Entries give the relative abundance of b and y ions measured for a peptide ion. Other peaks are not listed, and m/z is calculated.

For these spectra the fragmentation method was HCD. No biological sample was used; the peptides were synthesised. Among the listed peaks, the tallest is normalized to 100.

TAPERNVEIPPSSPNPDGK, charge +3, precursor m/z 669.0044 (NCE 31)
147.113	8	y1+
173.092	6	b2+
204.134	9	y2+
416.214	7	y4+
449.225	5	b8++
449.717	8	y9++
498.243	64	y10++
619.307	2	y12++
627.310	8	y6+
668.841	67	y13++
669.331	100	b6+
714.342	4	y7+
801.374	7	y8+
868.434	2	y16++
897.442	40	b8+
898.427	37	y9+
901.439	2	b17++
916.961	6	y17++
995.479	27	y10+
1010.527	33	b9+

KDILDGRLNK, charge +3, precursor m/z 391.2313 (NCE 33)
147.113	37	y1+
244.129	18	b2+
261.156	10	y2+
294.185	70	y5++
351.698	6	y6++
357.213	19	b3+
374.240	5	y3+
399.727	7	b7++
408.240	23	y7++
464.782	6	y8++
470.297	4	b4+
513.291	3	b9++
522.296	10	y9++
585.324	4	b5+
587.362	59	y5+
702.389	100	y6+
798.447	14	b7+
815.473	87	y7+

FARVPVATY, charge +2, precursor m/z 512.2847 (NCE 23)
182.081	52	y1+
219.113	1	b2+
283.129	65	y2+
286.171	2	b5++
335.705	2	b6++
354.166	8	y3+
371.224	9	b7++
375.214	3	b3+
421.748	57	b8++
474.282	8	b4+
550.287	6	y5+
571.335	1	b5+
649.356	2	y6+
670.404	39	b6+
741.441	100	b7+
805.457	3	y7+
842.488	66	b8+
876.494	1	y8+

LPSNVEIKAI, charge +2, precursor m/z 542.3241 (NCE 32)
132.102	16	y1+
203.139	27	y2+
211.144	16	b2+
298.176	4	b3+
331.234	28	y3+
336.718	1	y6++
412.219	6	b4+
441.258	2	b8++
444.318	12	y4+
476.777	14	b9++
485.782	100	y9++
511.287	9	b5+
573.361	14	y5+
640.330	42	b6+
672.429	7	y6+
753.414	15	b7+
786.472	10	y7+
873.504	30	y8+
881.509	6	b8+
952.546	4	b9+
970.557	15	y9+